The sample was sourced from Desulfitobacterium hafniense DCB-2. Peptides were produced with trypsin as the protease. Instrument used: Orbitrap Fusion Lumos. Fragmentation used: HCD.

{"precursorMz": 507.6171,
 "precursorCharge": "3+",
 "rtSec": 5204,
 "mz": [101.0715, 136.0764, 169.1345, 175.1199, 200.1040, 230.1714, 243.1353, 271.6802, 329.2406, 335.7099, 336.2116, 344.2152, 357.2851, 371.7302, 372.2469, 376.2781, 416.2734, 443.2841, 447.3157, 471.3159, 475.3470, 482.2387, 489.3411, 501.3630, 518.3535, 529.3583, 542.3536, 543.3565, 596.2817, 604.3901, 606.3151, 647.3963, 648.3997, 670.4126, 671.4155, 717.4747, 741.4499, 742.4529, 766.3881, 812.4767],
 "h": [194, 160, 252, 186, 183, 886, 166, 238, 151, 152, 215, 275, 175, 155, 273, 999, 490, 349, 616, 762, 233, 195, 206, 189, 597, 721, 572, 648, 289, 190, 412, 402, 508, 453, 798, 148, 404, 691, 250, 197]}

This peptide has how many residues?
It contains 12 residues.

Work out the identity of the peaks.
m/z 175.1199: y1 +R
m/z 482.2387: y4 +YGS
m/z 596.2817: y5 +N
m/z 766.3881: y7 +GL
m/z 329.2406: b1 +[TMT6plex]-V
m/z 416.2734: b2 +S
m/z 529.3583: b3 +L
m/z 812.4767: b6 +PEG
m/z 501.3630: a3
m/z 136.0764: imm(Y)
m/z 230.1714: whole tag

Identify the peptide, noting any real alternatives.
#1 [TMT6plex]-VSLPEGLNYGSR: near certain

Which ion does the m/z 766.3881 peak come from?
What appears at m/z 766.3881 is y7, namely the last 7 residues (GLNYGSR), charge 1+.

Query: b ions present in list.
b1, b2, b3 and b6.

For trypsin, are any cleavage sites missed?
No.